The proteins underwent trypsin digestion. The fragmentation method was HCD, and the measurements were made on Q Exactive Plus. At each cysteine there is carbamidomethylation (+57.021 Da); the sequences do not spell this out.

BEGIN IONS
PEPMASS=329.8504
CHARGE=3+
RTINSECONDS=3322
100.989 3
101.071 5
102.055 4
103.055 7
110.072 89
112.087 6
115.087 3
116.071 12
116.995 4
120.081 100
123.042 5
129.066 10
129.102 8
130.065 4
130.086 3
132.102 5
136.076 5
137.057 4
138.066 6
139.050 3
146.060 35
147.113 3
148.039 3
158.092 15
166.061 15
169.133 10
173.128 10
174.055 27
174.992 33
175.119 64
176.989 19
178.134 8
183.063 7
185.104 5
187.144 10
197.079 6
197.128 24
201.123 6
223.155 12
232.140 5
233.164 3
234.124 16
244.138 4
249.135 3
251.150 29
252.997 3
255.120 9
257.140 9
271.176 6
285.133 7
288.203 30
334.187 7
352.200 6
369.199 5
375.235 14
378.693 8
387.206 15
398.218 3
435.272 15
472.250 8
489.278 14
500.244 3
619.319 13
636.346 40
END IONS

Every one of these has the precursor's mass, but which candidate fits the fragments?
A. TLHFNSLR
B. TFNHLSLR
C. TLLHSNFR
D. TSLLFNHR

Answer: A (TLHFNSLR). How many b and y ions does each candidate match? 7 for A, 3 for B, 2 for C and 1 for D.

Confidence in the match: secure, 99%
Labelled peaks:
110.072: immonium H
112.087: immonium R-NH3
120.081: immonium F
158.092: y1-NH3
173.128: internal-SL-CO
175.119: y1
187.144: a2
197.128: b2-H2O
201.123: internal-SL
223.155: internal-LH-CO
251.150: internal-LH
257.140: internal-HF-CO
271.176: y2-NH3
285.133: internal-HF
288.203: y2
334.187: b3-H2O
352.200: b3
375.235: y3
378.693: y6-NH3^2+
387.206: y6^2+
398.218: internal-LHF
472.250: y4-NH3
489.278: y4
619.319: y5-NH3
636.346: y5